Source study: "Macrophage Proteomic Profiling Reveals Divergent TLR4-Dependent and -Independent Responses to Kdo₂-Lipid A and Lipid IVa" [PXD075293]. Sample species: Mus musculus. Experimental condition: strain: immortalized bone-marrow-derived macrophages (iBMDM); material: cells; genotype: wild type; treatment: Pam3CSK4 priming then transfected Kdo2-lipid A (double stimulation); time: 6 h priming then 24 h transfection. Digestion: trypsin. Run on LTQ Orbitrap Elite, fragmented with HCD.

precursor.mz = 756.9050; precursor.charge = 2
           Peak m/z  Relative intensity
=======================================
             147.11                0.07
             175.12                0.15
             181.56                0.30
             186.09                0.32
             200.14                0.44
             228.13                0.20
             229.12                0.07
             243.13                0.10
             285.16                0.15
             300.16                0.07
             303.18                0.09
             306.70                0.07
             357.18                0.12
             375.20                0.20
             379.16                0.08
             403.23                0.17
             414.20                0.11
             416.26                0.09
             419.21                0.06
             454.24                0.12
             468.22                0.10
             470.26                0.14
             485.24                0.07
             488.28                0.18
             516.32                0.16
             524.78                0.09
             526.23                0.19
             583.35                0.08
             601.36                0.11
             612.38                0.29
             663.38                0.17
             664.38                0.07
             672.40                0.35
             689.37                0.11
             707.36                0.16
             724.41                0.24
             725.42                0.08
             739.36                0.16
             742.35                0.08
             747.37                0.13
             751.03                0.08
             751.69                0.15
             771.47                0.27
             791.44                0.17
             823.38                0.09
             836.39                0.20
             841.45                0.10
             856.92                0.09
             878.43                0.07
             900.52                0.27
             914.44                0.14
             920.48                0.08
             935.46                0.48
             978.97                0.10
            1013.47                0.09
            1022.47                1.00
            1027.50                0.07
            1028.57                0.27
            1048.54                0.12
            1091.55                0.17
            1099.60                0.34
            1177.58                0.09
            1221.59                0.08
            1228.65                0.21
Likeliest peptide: ANVEAQEVALLAER [firm]
Mods: none; Elemental formula: C64H109N19O23; Calculated mass: 1511.7944 Da; Protein match: Coiled-coil domain-containing protein 88B (Ccdc88b, Q4QRL3); Protein positions: 1133-1146; Organism: Mus musculus; Order not shown by the fragments: A1-N2, A12-E13
Peak labels: {"y1 +R": 175.12, "y3 +AE": 375.20, "y4 +L": 488.28, "y5 +L": 601.36, "y6 +A": 672.40, "y7 +V": 771.47, "y8 +E": 900.52, "y9 +Q": 1028.57, "y10 +A": 1099.60, "y11 +E": 1228.65, "y12^2+ +V": 664.38, "b2 +AN": 186.09, "b3 +V": 285.16, "b4 +E": 414.20, "b5 +A": 485.24, "b7 +QE": 742.35, "y5-H2O": 583.35, "b5-NH3": 468.22, "b8-H2O": 823.38, "int(VEA)": 300.16}
Likely interfering peptide: NIELIC[+57.0215]QENEGENDPVLQR, 3+, precursor 757.36. Ions: b2 228.13, y2 303.18, b3 357.18, y3 416.26, b4 470.26, y5 612.38, y7 841.45